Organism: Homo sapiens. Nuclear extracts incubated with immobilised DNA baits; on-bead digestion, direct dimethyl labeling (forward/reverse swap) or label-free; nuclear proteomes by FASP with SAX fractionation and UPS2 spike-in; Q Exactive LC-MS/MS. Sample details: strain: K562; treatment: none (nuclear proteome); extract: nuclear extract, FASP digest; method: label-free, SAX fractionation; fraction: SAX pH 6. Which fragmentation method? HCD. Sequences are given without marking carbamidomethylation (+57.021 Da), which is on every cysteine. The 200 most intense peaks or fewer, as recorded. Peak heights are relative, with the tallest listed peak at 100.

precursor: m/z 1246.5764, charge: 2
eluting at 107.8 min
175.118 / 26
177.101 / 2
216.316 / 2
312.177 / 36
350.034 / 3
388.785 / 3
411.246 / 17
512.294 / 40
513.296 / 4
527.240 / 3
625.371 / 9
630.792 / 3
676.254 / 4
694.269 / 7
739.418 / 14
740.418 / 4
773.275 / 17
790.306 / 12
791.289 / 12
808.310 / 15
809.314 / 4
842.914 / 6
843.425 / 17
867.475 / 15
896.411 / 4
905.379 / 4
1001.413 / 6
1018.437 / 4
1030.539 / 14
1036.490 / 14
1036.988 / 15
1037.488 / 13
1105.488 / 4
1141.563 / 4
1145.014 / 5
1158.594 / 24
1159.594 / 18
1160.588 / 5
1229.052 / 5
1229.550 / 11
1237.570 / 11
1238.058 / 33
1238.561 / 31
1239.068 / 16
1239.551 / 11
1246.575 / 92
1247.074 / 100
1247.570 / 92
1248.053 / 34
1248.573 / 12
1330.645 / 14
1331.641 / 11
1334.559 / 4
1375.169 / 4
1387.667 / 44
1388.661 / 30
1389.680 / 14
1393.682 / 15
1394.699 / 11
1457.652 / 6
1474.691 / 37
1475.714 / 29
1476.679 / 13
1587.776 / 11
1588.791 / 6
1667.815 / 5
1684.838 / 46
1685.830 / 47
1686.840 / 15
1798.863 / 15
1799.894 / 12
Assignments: 175.118 (y1 +R); 312.177 (y2 +H); 411.246 (y3 +V); 512.294 (y4 +T); 625.371 (y5 +I); 739.418 (y6 +N); 867.475 (y7 +Q); 1030.539 (y8 +Y); 1158.594 (y9 +Q); 1330.645 (y11 +GD); 1387.667 (y12 +G); 1474.691 (y13 +S); 1587.776 (y14 +L); 1684.838 (y15 +P); 842.914 (y15²⁺); 1798.863 (y16 +N); 1036.490 (y19²⁺ +GTD); 694.269 (b7); 808.310 (b8 +N); 905.379 (b9 +P); 1018.437 (b10 +L); 1105.488 (b11 +S); 1334.559 (b14 +GGD); 1141.563 (y9-NH3); 1457.652 (y13-NH3); 1667.815 (y15-NH3); 676.254 (b7-H2O); 790.306 (b8-H2O); 791.289 (b8-NH3); 1001.413 (b10-NH3); 177.101 (a2); 1237.570 (precursor-H2O²⁺); 1238.058 (precursor-NH3²⁺); 1246.575 (precursor²⁺); 513.296 (y4 isotope); 740.418 (y6 isotope); 809.314 (b8 isotope); 1036.988 (y19²⁺ isotope); 1037.488 (y19²⁺ 2nd isotope); 1159.594 (y9 isotope); 1160.588 (y9 2nd isotope); 1238.561 (precursor-NH3²⁺ isotope); 1239.068 (precursor-NH3²⁺ 2nd isotope); 1247.074 (precursor²⁺ isotope); 1247.570 (precursor²⁺ 2nd isotope); 1331.641 (y11 isotope); 1388.661 (y12 isotope); 1588.791 (y14 isotope); 1685.830 (y15 isotope); 1686.840 (y15 2nd isotope)
Suggested sequence: FGTDGTDNPLSGGDQYQNITVHR
Match confidence: secure
Mods: none | Monoisotopic mass: 2491.1364 Da | Mass error: +0.7 ppm | Matched intensity: 82% | Bond coverage: 16 of 22 | Protein match: X-ray repair cross-complementing protein 5 (XRCC5, P13010) | Protein positions: 59-81 | Organism: Homo sapiens | Observed mass: 2491.138 Da | Stretches of unproven order: F1-D4, G5-D7, G13-D14